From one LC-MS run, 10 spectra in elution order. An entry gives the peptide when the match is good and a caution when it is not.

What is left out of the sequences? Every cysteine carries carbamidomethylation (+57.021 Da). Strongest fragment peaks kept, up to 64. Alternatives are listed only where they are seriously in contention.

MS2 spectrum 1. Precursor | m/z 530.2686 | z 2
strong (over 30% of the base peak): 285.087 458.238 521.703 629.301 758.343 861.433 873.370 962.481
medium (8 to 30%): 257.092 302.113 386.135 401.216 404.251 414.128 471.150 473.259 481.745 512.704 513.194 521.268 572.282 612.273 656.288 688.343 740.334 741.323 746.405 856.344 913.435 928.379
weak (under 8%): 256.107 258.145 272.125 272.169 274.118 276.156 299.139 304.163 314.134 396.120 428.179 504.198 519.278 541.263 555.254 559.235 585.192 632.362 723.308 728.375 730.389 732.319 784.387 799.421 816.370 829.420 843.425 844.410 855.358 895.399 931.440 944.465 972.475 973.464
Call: not identified
Several fragments fit a peptide of similar m/z: WDEGNGPER [z=2] - b2+ (302.113), y2+ (304.163), y3+ (401.216), y4+ (458.238), y5+ (572.282), y6+ (629.301), y7+ (758.343), y8+ (873.370)

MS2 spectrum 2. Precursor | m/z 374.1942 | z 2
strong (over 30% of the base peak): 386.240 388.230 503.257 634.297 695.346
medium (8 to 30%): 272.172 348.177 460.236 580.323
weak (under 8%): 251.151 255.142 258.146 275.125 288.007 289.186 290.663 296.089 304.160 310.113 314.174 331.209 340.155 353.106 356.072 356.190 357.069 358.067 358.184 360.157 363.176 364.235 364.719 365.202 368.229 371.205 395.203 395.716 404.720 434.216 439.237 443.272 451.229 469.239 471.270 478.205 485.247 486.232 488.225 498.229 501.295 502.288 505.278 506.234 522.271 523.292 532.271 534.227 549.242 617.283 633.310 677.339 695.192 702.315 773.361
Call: LMDGVGR
Confidence: 80%
Interpreted peaks: y3+ (331.209), y4+ (388.230), y5+ (503.257), y6+ (634.297), b3+ (360.157), y4-NH3+ (371.205), y5-H2O+ (485.247), y5-NH3+ (486.232)
Looks chimeric with: ALEIDGHPAAK [z=3] - y3+ (289.186), y4+ (386.240), y6+ (580.323), y7+ (695.346)

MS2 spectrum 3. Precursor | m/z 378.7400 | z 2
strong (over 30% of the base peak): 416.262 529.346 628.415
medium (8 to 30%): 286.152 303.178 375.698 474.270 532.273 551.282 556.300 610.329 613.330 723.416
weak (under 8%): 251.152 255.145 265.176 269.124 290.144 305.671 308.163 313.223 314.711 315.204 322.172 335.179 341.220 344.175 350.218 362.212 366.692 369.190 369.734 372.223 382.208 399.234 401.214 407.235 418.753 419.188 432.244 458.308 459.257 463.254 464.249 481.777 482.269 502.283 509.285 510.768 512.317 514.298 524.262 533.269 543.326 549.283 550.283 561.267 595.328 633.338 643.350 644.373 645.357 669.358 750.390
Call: GAVLLQR
Confidence: 55%
Interpreted peaks: y2+ (303.178), y3+ (416.262), y4+ (529.346), y4++ (265.176), y5+ (628.415), y5++ (314.711), b4+ (341.220), y2-NH3+ (286.152), y3-NH3+ (399.234), y4-NH3+ (512.317), a4+ (313.223), precursor-H2O++ (369.734)
Looks chimeric with: AVELLTHGPAK [z=3] - y3+ (315.204), y4+ (372.223), y5+ (509.285), y6+ (610.329), y7+ (723.416)

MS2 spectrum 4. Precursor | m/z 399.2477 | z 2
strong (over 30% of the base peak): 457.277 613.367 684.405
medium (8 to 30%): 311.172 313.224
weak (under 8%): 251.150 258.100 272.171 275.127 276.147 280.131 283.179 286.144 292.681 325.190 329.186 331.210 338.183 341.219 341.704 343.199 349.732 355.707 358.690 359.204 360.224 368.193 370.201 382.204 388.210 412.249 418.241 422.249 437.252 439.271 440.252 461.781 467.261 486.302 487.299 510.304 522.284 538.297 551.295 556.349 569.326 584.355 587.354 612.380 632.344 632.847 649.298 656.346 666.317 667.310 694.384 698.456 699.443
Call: no peptide assigned

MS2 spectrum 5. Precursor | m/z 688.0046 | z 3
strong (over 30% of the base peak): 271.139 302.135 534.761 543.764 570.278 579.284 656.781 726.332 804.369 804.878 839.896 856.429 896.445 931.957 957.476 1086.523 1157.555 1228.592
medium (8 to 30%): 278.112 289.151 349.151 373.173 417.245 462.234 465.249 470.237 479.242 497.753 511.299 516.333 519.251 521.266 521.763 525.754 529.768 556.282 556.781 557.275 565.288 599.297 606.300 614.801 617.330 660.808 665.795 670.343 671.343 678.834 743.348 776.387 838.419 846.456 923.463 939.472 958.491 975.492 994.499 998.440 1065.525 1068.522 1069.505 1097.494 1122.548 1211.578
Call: AQAIAGVMGGGDSEVTEGTRR
Confidence: 90%
Interpreted peaks: y13++ (660.808), y14++ (726.332), y16++ (804.369), y17++ (839.896), y18++ (896.445), y19++ (931.957), b3+ (271.139), b10+ (856.429), y8-H2O++ (465.249), b10-H2O+ (838.419), b13-H2O+ (1097.494)

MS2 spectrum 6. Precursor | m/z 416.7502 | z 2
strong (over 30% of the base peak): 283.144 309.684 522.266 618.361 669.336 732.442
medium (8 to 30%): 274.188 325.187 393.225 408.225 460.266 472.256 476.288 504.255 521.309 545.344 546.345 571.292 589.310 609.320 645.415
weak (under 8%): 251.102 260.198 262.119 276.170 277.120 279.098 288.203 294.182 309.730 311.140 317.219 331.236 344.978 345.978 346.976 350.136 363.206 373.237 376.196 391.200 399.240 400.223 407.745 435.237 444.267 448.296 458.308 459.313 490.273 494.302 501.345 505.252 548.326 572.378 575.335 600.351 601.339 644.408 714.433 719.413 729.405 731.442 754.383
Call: LTPINFK
Confidence: 90%
Interpreted peaks: y2+ (294.182), y3+ (408.225), y4+ (521.309), y5+ (618.361), y5++ (309.684), y6+ (719.413), y2-H2O+ (276.170), y3-NH3+ (391.200), y5-NH3+ (601.339), precursor-H2O++ (407.745), int. PIN (325.187), int. PINF (472.256)
Looks chimeric with: KYAIYDYALK [z=3] - y2+ (260.198), y3+ (331.236), b3+ (363.206), b4+ (476.288), y4+ (494.302), y5+ (609.320), b6+ (754.383)

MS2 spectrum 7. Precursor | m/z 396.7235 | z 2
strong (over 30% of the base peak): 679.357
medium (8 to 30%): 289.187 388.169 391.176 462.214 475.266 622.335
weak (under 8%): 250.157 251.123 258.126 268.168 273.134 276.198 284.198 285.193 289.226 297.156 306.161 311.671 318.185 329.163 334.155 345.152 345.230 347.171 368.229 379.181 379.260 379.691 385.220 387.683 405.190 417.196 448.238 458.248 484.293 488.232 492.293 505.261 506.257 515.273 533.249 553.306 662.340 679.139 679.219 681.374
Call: LGFWAAK
Confidence: 65%
Interpreted peaks: y3+ (289.187), y4+ (475.266), y5+ (622.335), y5++ (311.671), y6+ (679.357), b3+ (318.185), int. WA (258.126), int. FW-CO (306.161), int. WAA (329.163), int. FW (334.155), int. GFW (391.176), int. FWA (405.190), int. GFWA (462.214)

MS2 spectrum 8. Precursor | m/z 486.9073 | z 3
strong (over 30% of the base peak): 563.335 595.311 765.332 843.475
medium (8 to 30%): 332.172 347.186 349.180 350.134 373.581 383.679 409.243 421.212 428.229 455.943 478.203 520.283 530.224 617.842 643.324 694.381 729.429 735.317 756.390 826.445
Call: unknown

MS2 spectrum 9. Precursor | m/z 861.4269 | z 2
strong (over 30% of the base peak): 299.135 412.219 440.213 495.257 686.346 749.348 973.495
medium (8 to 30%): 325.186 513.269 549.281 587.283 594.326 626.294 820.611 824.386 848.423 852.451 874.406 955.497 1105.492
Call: none found

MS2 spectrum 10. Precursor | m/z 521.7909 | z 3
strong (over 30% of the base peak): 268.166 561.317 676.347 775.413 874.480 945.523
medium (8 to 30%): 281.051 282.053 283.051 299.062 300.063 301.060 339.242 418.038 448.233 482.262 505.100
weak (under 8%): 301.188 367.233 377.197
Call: unknown

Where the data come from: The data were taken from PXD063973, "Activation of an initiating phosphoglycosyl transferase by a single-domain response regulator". The analysed material came from Myxococcus xanthus DK 1622. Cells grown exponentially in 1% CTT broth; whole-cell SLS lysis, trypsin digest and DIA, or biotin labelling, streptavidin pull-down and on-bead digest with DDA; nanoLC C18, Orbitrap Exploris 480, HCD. Sample details: strain: DK1622 background; material: cells. The enzyme used for digestion was trypsin. Fragment spectra were generated by HCD and measured on Orbitrap Exploris 480.